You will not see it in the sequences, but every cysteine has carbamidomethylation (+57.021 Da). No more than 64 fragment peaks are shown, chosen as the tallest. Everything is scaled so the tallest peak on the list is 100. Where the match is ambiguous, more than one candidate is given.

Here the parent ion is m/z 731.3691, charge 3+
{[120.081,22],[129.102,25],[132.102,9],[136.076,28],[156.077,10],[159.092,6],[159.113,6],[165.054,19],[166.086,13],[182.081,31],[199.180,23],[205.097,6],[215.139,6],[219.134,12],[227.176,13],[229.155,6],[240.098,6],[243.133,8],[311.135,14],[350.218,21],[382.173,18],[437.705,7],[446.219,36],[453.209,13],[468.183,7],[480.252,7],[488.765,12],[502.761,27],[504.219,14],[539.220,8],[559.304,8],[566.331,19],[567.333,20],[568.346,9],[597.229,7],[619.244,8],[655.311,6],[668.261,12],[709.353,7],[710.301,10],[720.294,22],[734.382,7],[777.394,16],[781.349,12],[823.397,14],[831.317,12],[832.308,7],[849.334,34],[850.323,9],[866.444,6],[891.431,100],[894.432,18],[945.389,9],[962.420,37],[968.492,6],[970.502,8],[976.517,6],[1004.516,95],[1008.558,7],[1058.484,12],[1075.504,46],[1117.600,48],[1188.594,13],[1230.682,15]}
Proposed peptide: VIHPESNNLIIIETDHNAY (prob. 99%)
Modifications: none; Monoisotopic mass: 2191.0909 Da; Precursor mass error: -2.5 ppm; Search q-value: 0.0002; Protein: Splicing factor 3B subunit 3 (SF3B3, Q15393); Species: Homo sapiens; Residues whose order the peaks leave open: V1-H3, P4-N7, H16-N17
Ion assignments: 182.081 is y1, 504.219 is y4, 619.244 is y5, 720.294 is y6, 849.334 is y7, 962.420 is y8, 1075.504 is y9, 1188.594 is y10, 350.218 is b3, 777.394 is b7, 891.431 is b8, 446.219 is b8^2, 1004.516 is b9, 502.761 is b9^2, 1117.600 is b10, 559.304 is b10^2, 1230.682 is b11, 970.502 is b17^2, 832.308 is y7-17, 945.389 is y8-17, 1058.484 is y9-17, 437.705 is b8-17^2, 976.517 is a9, 199.180 is internal LI-28, 215.139 is internal IE-28, 227.176 is internal LI, 243.133 is internal IE, 468.183 is internal TDHN, 136.076 is Y immonium

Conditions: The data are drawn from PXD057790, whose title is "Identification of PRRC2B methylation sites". Sample origin: Homo sapiens. Sample conditions: strain: HEK 293T; extract: chymotrypsin digest. The peptides come from proteins digested with chymotrypsin. Fragmentation: HCD; instrument: Q Exactive.